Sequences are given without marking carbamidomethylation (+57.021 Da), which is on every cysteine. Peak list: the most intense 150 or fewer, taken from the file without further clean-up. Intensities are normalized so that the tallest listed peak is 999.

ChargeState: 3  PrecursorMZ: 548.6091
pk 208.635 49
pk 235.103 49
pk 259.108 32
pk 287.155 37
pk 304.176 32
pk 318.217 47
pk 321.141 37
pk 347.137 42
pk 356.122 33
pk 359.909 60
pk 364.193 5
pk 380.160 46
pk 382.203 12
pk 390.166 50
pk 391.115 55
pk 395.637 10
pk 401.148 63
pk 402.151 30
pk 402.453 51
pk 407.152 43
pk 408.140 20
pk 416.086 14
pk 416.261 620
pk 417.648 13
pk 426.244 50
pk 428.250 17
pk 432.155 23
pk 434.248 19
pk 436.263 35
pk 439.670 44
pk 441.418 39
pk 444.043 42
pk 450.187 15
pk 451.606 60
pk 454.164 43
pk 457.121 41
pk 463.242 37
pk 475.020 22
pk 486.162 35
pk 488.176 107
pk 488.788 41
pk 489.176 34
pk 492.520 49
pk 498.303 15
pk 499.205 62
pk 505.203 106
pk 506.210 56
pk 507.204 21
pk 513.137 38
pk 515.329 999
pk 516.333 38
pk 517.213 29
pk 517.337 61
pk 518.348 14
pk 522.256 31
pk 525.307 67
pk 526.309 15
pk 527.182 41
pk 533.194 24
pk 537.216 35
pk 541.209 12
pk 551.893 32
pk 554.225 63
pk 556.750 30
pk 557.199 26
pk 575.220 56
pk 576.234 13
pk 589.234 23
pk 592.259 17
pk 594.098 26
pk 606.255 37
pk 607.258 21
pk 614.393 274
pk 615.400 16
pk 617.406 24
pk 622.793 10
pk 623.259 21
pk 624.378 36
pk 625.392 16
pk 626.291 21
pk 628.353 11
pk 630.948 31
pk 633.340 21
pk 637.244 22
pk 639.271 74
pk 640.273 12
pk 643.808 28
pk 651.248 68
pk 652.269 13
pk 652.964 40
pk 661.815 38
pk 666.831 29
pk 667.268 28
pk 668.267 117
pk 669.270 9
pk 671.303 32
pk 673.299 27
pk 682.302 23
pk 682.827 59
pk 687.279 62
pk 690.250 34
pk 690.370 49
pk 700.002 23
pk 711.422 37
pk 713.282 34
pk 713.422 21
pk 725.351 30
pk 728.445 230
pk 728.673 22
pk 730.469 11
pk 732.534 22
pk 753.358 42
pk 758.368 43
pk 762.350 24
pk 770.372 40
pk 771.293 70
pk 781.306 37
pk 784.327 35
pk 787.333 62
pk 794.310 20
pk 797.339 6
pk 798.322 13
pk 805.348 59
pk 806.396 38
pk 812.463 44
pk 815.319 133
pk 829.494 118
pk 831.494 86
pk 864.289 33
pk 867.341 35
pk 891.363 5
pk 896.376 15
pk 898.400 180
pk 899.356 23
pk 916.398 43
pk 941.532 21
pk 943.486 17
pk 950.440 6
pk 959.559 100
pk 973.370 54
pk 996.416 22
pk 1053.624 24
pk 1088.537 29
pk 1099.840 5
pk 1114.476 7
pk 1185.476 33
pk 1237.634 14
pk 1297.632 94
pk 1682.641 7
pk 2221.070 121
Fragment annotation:
m/z 416.261: y3 +IQR
m/z 208.635: y3++
m/z 515.329: y4 +V
m/z 614.393: y5 +V
m/z 728.445: y6 +N
m/z 829.494: y7 +T
m/z 488.788: y8++ +F
m/z 505.203: b4
m/z 668.267: b5 +Y
m/z 916.398: b7 +FT
m/z 498.303: y4-NH3
m/z 711.422: y6-NH3
m/z 812.463: y7-NH3
m/z 1237.634: y10-NH3
m/z 488.176: b4-NH3
m/z 651.248: b5-NH3
m/z 797.339: b6-H2O
m/z 798.322: b6-NH3
m/z 899.356: b7-NH3
m/z 640.273: a5
m/z 554.225: int(FQDY)
m/z 489.176: b4-NH3 13C
m/z 506.210: b4 13C
m/z 516.333: y4 13C
m/z 615.400: y5 13C
m/z 669.270: b5 13C
Best candidate: NFQDYFTNVVIQR
Certainty: firm
Calculated monoisotopic mass: 1642.8104 Da; Precursor error: -3.0 ppm; Matched intensity: 41%; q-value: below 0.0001; Observed mass: 1642.805 Da; Order not shown by the fragments: N1-D4, I11-R13

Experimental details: The specimen is from Flavobacterium johnsoniae. enzyme=trypsin. MS instrument: timsTOF Pro.